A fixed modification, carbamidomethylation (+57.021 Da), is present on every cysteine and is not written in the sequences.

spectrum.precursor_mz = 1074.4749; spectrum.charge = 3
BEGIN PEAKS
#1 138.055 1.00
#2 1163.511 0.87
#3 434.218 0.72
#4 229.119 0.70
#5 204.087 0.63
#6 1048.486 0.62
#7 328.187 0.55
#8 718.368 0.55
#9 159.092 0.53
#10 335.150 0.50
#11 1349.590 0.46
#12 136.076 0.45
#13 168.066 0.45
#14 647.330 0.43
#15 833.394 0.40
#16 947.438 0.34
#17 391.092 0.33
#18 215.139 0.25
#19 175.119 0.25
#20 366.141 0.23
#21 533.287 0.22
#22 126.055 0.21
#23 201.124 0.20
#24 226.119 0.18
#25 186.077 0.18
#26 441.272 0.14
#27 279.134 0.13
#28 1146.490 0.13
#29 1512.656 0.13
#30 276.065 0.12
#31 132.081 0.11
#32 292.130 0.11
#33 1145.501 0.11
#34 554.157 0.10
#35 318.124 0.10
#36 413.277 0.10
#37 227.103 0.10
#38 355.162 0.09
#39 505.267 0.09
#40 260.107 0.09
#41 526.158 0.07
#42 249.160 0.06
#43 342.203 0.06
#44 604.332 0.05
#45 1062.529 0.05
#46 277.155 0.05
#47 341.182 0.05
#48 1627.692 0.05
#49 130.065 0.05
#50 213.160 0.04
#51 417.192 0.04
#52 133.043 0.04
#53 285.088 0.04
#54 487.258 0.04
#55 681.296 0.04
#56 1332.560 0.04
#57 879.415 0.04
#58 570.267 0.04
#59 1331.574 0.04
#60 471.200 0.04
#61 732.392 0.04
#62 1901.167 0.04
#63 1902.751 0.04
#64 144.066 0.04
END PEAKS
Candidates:
1. VEVLYQGSWGTVCDDYWDTNDANVVCR - 99%
PTMs: only the fixed ones | Calculated mass: 3220.3866 Da | Mass error: +5.0 ppm | Matched intensity: 71% | Bond coverage: 20 of 26 | Protein's organism: Homo sapiens | Neutral mass: 3220.403 Da
Labelled peaks:
ion	m/z
y1	175.119
y2	335.150
y3	434.218
y4	533.287
y5	647.330
y6	718.368
y7	833.394
y8	947.438
y9	1048.486
y10	1163.511
y11	1349.590
y12	1512.656
y13	1627.692
y15	1902.751
b2	229.119
b3	328.187
b4	441.272
b5	604.332
b6	732.392
b9	1062.529
y2-NH3	318.124
y10-H2O	1145.501
y10-NH3	1146.490
y11-H2O	1331.574
y11-NH3	1332.560
a2	201.124
a4	413.277
internal-VL	213.160
internal-LY-CO	249.160
internal-VC	260.107
internal-CD	276.065
internal-LY	277.155
internal-YQ	292.130
internal-EVL	342.203
internal-CDD	391.092
internal-EVLY	505.267
internal-CDDY	554.157
immonium C(cam)	133.043
immonium Y	136.076
immonium W	159.092

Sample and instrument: Origin (species): Homo sapiens. Sputum solubilised with DTT in PBS, centrifuged; RapiGest, iodoacetamide alkylation, trypsin digestion, Evotip C18 desalting; label-free nano-LC-MS/MS on Q Exactive HF, 35 min gradient, data-dependent top-16 HCD, positive mode. Experimental condition: material: sputum. The proteins had been digested by trypsin. MS instrument: Q Exactive HF.